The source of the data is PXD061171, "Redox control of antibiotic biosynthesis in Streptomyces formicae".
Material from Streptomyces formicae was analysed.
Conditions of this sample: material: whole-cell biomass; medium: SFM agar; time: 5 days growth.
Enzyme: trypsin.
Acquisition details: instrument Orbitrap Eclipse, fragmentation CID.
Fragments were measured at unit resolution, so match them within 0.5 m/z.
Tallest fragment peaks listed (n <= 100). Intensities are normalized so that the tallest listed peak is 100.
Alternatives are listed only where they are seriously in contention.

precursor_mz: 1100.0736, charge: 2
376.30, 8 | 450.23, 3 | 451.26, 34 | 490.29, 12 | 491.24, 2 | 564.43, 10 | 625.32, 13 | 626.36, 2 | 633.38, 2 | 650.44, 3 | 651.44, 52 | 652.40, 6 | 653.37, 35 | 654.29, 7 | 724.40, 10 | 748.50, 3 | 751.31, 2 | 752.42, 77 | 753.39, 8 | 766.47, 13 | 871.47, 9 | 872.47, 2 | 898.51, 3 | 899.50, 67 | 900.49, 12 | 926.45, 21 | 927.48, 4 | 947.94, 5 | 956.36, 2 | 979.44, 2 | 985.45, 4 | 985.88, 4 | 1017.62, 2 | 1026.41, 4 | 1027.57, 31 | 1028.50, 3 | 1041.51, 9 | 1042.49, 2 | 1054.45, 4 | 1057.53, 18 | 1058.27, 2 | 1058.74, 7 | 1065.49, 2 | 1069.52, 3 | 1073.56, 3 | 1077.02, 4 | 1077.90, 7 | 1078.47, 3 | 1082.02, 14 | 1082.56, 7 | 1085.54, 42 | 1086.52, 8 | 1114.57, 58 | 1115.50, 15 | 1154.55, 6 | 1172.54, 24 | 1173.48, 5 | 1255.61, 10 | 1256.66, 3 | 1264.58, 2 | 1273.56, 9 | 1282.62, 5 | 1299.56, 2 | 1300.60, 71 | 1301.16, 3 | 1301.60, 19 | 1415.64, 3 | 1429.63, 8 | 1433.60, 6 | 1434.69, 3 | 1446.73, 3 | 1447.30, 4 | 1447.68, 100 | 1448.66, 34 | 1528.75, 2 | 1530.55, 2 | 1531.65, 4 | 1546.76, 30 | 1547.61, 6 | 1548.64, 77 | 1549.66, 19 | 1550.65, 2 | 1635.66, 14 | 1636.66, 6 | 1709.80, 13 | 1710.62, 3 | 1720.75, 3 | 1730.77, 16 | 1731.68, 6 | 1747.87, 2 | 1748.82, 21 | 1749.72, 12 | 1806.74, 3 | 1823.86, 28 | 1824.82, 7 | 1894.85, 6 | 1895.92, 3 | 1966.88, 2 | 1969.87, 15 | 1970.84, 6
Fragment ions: 451.26 = y1 +K[+304.2071], 564.43 = y2 +L, 651.44 = y3 +S, 766.47 = y4 +D, 926.45 = y5 +C[+57.0215], 1027.57 = y6 +T, 1114.57 = y7 +S, 1300.60 = y8 +W, 1447.68 = y9 +F, 1546.76 = y10 +V, 1709.80 = y11 +Y, 1823.86 = y12 +N, 376.30 = b1 +[+304.2071]-A, 490.29 = b2 +N, 653.37 = b3 +Y, 752.42 = b4 +V, 899.50 = b5 +F, 1085.54 = b6 +W, 1172.54 = b7 +S, 1273.56 = b8 +T, 1433.60 = b9 +C[+57.0215], 1548.64 = b10 +D, 1635.66 = b11 +S, 1748.82 = b12 +L, 633.38 = y3-18, 748.50 = y4-18, 1282.62 = y8-18, 1429.63 = y9-18, 1528.75 = y10-18, 1806.74 = y12-17, 1154.55 = b7-18, 1255.61 = b8-18, 1415.64 = b9-18, 1531.65 = b10-17, 1730.77 = b12-18, 625.32 = a3, 871.47 = a5, 1057.53 = a6, 1720.75 = a12, 724.40 = a4 or y9(2+), 491.24 = b2 M+1, 652.40 = y3 M+1, 654.29 = b3 M+1, 753.39 = b4 M+1, 900.49 = b5 M+1, 927.48 = y5 M+1, 1028.50 = y6 M+1, 1086.52 = b6 M+1, 1115.50 = y7 M+1, 1173.48 = b7 M+1, 1434.69 = b9 M+1, 1448.66 = y9 M+1, 1547.61 = y10 M+1, 1549.66 = b10 M+1, 1636.66 = b11 M+1, 1710.62 = y11 M+1, 1749.72 = b12 M+1, 1824.82 = y12 M+1
Peptide call: [+304.2071]-ANYVFWSTC[+57.0215]DSLK[+304.2071]
Confidence: 0.99
Monoisotopic mass: 2198.1327 Da
Intensity explained: 86%
Source protein: Forsythia cell detaching factor protein (KY5_6874c, A0A291QJY9)
Protein positions: 138-150